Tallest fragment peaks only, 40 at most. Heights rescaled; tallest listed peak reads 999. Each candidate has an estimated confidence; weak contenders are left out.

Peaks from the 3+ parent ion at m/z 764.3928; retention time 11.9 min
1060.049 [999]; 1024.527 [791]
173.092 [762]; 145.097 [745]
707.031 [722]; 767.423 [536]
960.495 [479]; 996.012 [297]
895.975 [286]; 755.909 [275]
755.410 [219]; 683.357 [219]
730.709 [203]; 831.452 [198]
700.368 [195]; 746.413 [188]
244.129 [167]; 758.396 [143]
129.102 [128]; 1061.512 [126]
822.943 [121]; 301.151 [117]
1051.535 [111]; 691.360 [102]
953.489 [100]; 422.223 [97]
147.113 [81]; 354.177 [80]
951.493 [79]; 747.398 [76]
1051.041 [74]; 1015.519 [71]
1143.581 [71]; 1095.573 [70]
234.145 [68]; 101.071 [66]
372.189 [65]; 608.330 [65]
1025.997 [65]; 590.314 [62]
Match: TAAGAEEQPAKRQPFTSVSTSK (99%)
Modified residues: none; Elemental formula: C97H159N29O35; Calculated mass: 2290.1553 Da; Mass error: +0.5 ppm; Backbone bonds with an ion: 13 of 21; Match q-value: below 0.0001; Source protein: Uncharacterized protein (Amuc_1945, B2UNP2); Species: Akkermansia muciniphila; Neutral mass: 2290.157 Da; Order taken from the database: P9-Q13, P14-T16, S17-V18, S19-T20
Labelled peaks: immonium Q (101.071), y1-H2O (129.102), a2 (145.097), y1 (147.113), b2 (173.092), y2 (234.145), b3 (244.129), b4 (301.151), b5-H2O (354.177), b5 (372.189), y4 (422.223), y6-H2O (590.314), y6 (608.330), y19(3+) (683.357), y7-H2O (691.360), y20(3+) (707.031), y21(3+) (730.709), p-H2O(3+) (758.396), y14(2+) (767.423), y15-NH3(2+) (822.943), y15(2+) (831.452), y16(2+) (895.975), y17-H2O(2+) (951.493), y9 (953.489), y17(2+) (960.495), y18(2+) (996.012), y19-H2O(2+) (1015.519), y19(2+) (1024.527), y20-H2O(2+) (1051.041), y20-NH3(2+) (1051.535), y20(2+) (1060.049), y21(2+) (1095.573)

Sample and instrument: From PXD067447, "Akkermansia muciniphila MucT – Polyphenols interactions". The sample was obtained from Akkermansia muciniphila ATCC BAA-835. The sample: strain: MucT (ATCC BAA-835); material: cells; medium: basal medium; treatment: vehicle control; time: 21 h. Peptides were produced with trypsin as the protease. Mass spectrometer: Orbitrap Exploris 480. Fragmentation method: HCD.